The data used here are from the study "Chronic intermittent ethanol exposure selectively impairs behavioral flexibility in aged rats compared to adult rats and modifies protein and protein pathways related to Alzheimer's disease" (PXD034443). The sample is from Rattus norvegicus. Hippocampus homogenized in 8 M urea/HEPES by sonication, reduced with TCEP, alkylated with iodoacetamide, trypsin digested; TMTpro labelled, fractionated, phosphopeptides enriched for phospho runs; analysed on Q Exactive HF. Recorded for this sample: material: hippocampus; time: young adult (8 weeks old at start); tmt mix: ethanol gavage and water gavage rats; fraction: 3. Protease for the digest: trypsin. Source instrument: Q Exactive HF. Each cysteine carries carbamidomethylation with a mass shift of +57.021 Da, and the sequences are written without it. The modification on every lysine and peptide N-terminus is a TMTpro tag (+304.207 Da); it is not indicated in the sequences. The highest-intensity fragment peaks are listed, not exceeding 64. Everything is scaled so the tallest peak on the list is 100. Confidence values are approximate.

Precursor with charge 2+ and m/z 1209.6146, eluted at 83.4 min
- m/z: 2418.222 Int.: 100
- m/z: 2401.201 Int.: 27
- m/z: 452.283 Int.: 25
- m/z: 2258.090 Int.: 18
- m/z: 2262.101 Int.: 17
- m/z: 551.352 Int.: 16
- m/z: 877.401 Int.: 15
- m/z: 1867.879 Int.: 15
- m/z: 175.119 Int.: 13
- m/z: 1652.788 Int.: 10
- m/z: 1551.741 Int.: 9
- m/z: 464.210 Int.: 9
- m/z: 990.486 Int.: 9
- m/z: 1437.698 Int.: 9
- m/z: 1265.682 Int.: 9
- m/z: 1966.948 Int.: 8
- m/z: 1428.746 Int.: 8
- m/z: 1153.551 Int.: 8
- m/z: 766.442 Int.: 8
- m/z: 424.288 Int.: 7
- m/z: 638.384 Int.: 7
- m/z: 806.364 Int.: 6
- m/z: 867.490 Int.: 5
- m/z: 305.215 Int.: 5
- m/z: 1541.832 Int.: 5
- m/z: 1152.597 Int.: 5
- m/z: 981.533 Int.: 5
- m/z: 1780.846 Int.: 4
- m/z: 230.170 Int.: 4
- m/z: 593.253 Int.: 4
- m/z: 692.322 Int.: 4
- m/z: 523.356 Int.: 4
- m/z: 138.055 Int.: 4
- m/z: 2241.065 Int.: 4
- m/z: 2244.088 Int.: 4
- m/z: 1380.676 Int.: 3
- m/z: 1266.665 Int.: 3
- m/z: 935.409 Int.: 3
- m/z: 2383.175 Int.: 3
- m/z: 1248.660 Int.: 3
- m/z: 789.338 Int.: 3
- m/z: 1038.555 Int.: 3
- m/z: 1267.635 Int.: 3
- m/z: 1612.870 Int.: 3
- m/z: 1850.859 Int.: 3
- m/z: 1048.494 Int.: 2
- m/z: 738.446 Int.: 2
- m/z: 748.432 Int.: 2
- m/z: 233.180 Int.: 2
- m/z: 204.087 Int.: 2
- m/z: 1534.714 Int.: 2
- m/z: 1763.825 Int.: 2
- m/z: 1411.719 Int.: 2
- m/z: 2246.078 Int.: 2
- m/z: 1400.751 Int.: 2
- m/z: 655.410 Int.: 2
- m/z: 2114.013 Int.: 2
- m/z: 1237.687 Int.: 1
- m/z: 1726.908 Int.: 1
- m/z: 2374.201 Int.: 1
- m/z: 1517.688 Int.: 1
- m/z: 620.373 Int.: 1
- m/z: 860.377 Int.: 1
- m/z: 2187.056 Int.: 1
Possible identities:
- FVSQTNGNLYIANVESSDR 0.99
Chemical formula: C98[13C]7H165N27[15N]2O36
Error: -0.0 ppm
Bond coverage: 16 of 18
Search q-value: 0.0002
Protein: Contactin-1 (Cntn1, Q63198)
Species: Rattus norvegicus
Order not shown by the fragments: S16-D18
Marked peaks:
175.119	y1 +R
464.210	y4 +SSD
593.253	y5 +E
692.322	y6 +V
806.364	y7 +N
877.401	y8 +A
990.486	y9 +I
1153.551	y10 +Y
1380.676	y12 +NL
1437.698	y13 +G
1551.741	y14 +N
1652.788	y15 +T
1780.846	y16 +Q
1867.879	y17 +S
1966.948	y18 +V
452.283	b1 +F
551.352	b2 +V
638.384	b3 +S
766.442	b4 +Q
867.490	b5 +T
981.533	b6 +N
1038.555	b7 +G
1152.597	b8 +N
1265.682	b9 +L
1428.746	b10 +Y
1541.832	b11 +I
1612.870	b12 +A
1726.908	b13 +N
789.338	y7-NH3
860.377	y8-NH3
1534.714	y14-NH3
1763.825	y16-NH3
1850.859	y17-NH3
620.373	b3-H2O
748.432	b4-H2O
1248.660	b9-NH3
1411.719	b10-NH3
424.288	a1
523.356	a2
738.446	a4
1237.687	a9
1400.751	a10
2418.222	parent
305.215	intact tag